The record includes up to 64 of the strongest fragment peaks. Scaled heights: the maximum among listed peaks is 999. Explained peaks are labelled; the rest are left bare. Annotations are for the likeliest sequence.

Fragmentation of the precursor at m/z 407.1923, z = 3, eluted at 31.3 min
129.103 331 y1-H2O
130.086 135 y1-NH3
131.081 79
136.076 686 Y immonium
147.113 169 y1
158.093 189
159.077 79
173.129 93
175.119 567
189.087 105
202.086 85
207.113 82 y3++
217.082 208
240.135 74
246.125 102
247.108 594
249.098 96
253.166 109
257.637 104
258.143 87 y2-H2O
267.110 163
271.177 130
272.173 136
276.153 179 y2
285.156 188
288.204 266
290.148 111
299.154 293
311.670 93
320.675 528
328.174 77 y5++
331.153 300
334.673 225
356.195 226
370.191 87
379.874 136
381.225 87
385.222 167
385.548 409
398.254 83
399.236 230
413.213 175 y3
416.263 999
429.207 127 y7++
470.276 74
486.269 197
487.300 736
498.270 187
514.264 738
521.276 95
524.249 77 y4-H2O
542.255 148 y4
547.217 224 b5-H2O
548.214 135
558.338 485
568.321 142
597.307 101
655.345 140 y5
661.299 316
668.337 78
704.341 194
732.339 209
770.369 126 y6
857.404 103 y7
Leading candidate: QYASDLEHEK (very strong)
PTMs: none
Elemental formula: C52H78N14O20
Monoisotopic mass: 1218.5517 Da
Error: +2.8 ppm
Intensity explained: 21%
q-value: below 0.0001
Precursor neutral mass: 1218.555 Da
Another precursor seems to contribute: LRDEM[Oxidation]AAQLR, 3+, precursor 406.88. Ions: y1 175.119, y2 288.204, b3 385.222, y3 416.263, y4 487.300, b4 514.264, y5 558.338, b5 661.299, b6 732.339

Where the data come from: Organism: Bombyx mori. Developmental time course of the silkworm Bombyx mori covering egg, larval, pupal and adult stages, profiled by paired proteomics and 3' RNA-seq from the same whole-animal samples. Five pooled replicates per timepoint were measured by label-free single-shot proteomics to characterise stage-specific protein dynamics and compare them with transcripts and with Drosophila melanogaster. Sample details: material: whole animal; time: pupa, day 3 post-pupation; stage: pupa. enzyme=trypsin. Instrument used: Orbitrap Exploris 480. Fragmentation used: HCD.